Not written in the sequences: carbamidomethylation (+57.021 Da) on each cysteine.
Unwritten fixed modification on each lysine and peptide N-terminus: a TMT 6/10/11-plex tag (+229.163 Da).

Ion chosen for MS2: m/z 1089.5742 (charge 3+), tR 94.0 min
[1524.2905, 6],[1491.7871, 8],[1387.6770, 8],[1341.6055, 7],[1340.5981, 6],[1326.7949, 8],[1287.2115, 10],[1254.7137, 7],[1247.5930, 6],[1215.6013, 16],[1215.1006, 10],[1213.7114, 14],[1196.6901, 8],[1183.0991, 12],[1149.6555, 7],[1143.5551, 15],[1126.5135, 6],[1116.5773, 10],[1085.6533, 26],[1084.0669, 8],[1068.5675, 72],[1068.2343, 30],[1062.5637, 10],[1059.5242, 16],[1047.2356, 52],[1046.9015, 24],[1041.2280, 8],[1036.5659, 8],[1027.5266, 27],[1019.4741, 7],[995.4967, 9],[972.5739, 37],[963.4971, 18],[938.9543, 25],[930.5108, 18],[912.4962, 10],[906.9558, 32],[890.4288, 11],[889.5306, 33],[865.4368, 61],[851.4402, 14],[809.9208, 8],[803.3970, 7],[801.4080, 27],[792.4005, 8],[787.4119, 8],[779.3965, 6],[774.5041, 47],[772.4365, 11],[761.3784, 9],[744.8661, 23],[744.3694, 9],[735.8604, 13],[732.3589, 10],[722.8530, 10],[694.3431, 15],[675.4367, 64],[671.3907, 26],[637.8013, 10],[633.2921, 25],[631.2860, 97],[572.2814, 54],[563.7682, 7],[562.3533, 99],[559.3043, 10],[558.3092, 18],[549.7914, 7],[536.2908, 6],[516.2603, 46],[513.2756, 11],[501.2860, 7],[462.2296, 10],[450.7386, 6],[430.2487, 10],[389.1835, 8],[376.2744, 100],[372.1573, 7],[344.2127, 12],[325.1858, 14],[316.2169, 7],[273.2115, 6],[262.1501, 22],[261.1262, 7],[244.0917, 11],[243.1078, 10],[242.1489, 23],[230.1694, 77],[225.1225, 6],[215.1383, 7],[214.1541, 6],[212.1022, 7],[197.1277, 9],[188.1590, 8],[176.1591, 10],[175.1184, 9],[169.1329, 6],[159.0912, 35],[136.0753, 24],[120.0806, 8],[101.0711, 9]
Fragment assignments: {"376.2744": "y1+", "562.3533": "y2+", "675.4367": "y3+", "774.5041": "y4+", "889.5306": "y5+", "1036.5659": "y6+", "1149.6555": "y7+", "1062.5637": "y15++", "344.2127": "b1+", "516.2603": "b3+", "631.2860": "b4+", "744.3694": "b5+", "450.7386": "b6++", "1143.5551": "b8+", "572.2814": "b8++", "637.8013": "b9++", "1387.6770": "b10+", "694.3431": "b10++", "744.8661": "b11++", "801.4080": "b12++", "865.4368": "b13++", "938.9543": "b14++", "995.4967": "b15++", "1059.5242": "b16++", "972.5739": "y6-CH4SO+", "1085.6533": "y7-CH4SO+", "1213.7114": "y8-CH4SO+", "1326.7949": "y9-CH4SO+", "563.7682": "b8-NH3++", "735.8604": "b11-H2O++", "792.4005": "b12-H2O++", "316.2169": "a1+", "1068.2343": "p-CH4SO+++", "197.1277": "internal LT-H2O", "214.1541": "internal LQ-CO", "215.1383": "internal LT", "242.1489": "internal LQ", "244.0917": "internal QD", "261.1262": "internal M(+15.99)I", "389.1835": "internal LQM(+15.99)", "513.2756": "internal DLRQ", "101.0711": "immonium Q", "159.0912": "immonium W", "230.1694": "whole tag", "1068.5675": "p-CH4SO+++ iso1"}
Candidates, best first:
1) NGDDLRQDMLTLQM(+15.99)IQLM(+15.99)DVLWK | 90%
Calculated monoisotopic mass: 3265.6915 Da | Error: +2.8 ppm | Neutral mass: 3265.701 Da | Stretches of unproven order: G2-D3, Q7-D8

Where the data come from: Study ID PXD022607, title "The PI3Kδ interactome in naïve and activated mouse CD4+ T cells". Species of origin: Mus musculus. Recorded for this sample: material: CD4+ T cell blasts; extract: streptavidin affinity purification; mixed: p110δ-AviTag vs control pull-down, unstimulated vs TCR-stimulated. Peptides were produced with trypsin as the protease. The instrument was Q Exactive Plus, and the fragmentation method was HCD.